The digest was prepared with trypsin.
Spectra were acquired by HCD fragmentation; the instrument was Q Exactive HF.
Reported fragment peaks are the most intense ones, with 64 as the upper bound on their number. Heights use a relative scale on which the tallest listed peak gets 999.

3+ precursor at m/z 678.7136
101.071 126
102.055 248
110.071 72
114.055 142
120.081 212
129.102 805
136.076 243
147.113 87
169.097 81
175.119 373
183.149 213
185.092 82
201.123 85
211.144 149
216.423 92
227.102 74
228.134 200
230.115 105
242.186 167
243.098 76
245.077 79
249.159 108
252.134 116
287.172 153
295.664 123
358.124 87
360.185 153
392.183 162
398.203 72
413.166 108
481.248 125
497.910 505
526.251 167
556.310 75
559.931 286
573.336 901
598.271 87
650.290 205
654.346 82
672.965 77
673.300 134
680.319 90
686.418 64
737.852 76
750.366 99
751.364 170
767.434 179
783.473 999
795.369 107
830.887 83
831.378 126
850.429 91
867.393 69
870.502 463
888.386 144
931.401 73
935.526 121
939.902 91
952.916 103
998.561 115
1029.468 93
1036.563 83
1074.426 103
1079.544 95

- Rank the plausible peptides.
  LKPEGELPATQSPIPSTIR
Confidence: almost certain, 99%

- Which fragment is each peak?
  y7 783.47 | y5 573.34 | y8 870.50 | y1 175.12 | imm(E) 102.06 | b7 767.43 | b2 242.19 | internal-PEGEL 526.25 | y5(2+) 287.17 | imm(Q) 101.07 | b9 935.53 | y9 998.56 | internal-PEGE 413.17 | b10 1036.56 | b6 654.35 | y5-NH3 556.31 | internal-PATQ 398.20 | y6 686.42

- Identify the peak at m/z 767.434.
  The ion b7 gives the peak at m/z 767.434; it corresponds to the first 7 residues (LKPEGEL), charge 1+.

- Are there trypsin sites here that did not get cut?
  Count: 0.

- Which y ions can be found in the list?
  y1, y5, y6, y7, y8 and y9.

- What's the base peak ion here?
  The annotation at m/z 783.473 is y7, which stands for the last 7 residues (PIPSTIR), charge 1+.